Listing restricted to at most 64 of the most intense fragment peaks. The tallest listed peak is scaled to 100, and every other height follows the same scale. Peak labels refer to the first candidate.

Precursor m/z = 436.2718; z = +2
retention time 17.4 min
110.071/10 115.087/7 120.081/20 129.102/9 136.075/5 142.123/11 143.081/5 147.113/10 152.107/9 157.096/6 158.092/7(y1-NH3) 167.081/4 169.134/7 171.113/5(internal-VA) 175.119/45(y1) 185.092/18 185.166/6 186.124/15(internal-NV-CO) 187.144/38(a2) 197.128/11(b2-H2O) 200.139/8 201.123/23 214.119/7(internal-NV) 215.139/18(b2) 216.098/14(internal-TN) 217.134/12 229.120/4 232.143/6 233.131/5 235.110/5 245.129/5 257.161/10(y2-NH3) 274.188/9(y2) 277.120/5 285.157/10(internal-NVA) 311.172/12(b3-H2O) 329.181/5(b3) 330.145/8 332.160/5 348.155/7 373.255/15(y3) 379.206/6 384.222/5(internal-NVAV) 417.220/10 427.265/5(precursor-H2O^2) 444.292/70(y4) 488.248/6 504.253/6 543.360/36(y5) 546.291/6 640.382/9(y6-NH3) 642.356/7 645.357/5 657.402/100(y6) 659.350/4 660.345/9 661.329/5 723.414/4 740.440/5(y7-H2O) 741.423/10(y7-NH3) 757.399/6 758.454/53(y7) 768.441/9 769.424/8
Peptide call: LTNVAVVR
Posterior probability: 0.99
Theoretical neutral mass: 870.5287 Da
Precursor mass error: +0.4 ppm
Backbone bonds with an ion: 7 of 7
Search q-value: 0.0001
Protein match: Ribosome maturation protein SBDS (SBDS, Q3SWZ6)
Position in protein: 12-19
Species: Bos taurus
Measured neutral mass: 870.529 Da
Residues the ladder does not order: none

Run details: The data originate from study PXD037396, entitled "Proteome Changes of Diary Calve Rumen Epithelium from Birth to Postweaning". Organism: Bos taurus. Experimental condition: strain: Holstein; material: rumen epithelium. Digestion enzyme: trypsin. Instrument: Q Exactive HF; fragmentation: HCD.